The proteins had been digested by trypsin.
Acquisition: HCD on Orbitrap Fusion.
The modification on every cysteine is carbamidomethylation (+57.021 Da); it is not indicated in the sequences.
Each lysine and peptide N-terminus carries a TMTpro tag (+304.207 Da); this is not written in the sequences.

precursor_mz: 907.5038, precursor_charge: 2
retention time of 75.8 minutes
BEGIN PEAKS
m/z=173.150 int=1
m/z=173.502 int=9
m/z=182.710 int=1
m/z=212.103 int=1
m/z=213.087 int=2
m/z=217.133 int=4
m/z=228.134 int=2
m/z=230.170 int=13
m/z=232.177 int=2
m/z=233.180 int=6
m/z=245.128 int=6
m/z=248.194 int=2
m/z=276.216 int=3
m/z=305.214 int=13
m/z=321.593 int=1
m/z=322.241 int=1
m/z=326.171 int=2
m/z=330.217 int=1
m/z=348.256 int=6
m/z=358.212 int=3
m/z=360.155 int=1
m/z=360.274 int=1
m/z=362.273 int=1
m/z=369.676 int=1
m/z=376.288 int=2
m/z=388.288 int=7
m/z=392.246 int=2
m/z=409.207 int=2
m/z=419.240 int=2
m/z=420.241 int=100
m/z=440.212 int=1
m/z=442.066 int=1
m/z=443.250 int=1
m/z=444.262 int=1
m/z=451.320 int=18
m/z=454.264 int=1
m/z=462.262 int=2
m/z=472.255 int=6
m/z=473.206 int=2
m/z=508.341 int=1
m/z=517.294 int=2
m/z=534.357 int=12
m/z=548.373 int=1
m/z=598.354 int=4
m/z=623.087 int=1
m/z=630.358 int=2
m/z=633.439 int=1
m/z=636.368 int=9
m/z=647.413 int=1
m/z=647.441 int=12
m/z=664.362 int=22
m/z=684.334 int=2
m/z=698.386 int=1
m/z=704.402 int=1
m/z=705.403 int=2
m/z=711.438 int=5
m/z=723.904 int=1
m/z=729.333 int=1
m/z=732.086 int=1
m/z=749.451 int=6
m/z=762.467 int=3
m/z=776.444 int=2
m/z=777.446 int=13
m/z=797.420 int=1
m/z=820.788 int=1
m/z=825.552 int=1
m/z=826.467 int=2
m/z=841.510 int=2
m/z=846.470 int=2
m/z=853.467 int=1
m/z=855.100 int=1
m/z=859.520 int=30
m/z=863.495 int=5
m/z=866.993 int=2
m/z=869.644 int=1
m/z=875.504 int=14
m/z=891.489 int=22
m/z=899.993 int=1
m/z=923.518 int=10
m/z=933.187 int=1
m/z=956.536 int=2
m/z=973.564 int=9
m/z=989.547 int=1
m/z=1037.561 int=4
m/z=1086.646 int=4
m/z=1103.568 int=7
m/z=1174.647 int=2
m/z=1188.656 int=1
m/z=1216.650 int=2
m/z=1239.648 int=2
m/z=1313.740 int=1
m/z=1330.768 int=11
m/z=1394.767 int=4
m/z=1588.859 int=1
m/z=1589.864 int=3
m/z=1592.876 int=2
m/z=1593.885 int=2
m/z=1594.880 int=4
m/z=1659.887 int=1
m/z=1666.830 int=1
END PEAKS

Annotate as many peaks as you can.
451.320 [y1], 598.354 [y2], 711.438 [y3], 826.467 [y4], 923.518 [y5], 462.262 [y5++], 1037.561 [y6], 1394.767 [y9], 420.241 [b1], 517.294 [b2], 664.362 [b3], 777.446 [b4], 891.489 [b5], 1103.568 [b7], 1216.650 [b8], 534.357 [y2-CH4SO], 647.441 [y3-CH4SO], 762.467 [y4-CH4SO], 859.520 [y5-CH4SO], 973.564 [y6-CH4SO], 1086.646 [y7-CH4SO], 1330.768 [y9-CH4SO], 392.246 [a1], 636.368 [a3], 749.451 [a4], 863.495 [a5], 1188.656 [a8], 875.504 [precursor-CH4SO++], 212.103 [int(NP)], 213.087 [int(PD)], 217.133 [int(PF-CO)], 228.134 [int(LN)], 245.128 [int(PF)], 326.171 [int(PDL)], 358.212 [int(PFL)], 440.212 [int(LNPD)], 472.255 [int(PFLN)], 473.206 [int(PDLM(+15.99))], 684.334 [int(PFLNPD)], 305.214 [whole tag]

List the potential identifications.
DPFLNPDLM(+15.99)K
Confidence in the match: almost certain

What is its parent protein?
G protein subunit gamma 13 (Gng13, G3V8Y0), residues 45 to 54.

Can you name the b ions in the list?
b1, b2, b3, b4, b5, b7 and b8.

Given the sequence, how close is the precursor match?
The error is -0.6 ppm, given a calculated m/z of 907.5043.